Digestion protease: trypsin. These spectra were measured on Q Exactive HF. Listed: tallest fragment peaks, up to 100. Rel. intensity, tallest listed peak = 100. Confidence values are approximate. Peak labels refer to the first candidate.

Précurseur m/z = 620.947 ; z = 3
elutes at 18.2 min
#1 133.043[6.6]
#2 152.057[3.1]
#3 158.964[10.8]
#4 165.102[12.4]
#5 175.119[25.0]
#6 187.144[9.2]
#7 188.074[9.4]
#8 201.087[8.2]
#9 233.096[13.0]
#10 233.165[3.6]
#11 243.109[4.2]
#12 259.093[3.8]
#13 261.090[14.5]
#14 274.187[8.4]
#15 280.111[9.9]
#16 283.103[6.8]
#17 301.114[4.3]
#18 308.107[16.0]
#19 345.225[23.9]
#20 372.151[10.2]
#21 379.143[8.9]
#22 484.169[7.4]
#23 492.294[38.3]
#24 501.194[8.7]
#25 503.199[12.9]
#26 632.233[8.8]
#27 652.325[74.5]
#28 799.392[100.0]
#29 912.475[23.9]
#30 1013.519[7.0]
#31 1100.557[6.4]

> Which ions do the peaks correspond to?
| m/z | ion |
|---|---|
| 175.12 | y1 |
| 274.19 | y2 |
| 345.23 | y3 |
| 492.29 | y4 |
| 652.33 | y5 |
| 799.39 | y6 |
| 912.48 | y7 |
| 1013.52 | y8 |
| 1100.56 | y9 |
| 261.09 | b2 |
| 632.23 | b6 |
| 233.10 | a2 |
| 201.09 | int AE |
| 243.11 | int GNA |
| 259.09 | int EE |
| 280.11 | int FC[Carbamidomethyl]-CO |
| 283.10 | int EGN-H2O |
| 301.11 | int EGN |
| 308.11 | int FC[Carbamidomethyl] |
| 372.15 | int EGNA |
| 379.14 | int C[Carbamidomethyl]FA |
| 133.04 | immonium C(cam) |

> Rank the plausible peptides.
MEGNAEESTLFC[Carbamidomethyl]FAVR, probability 99%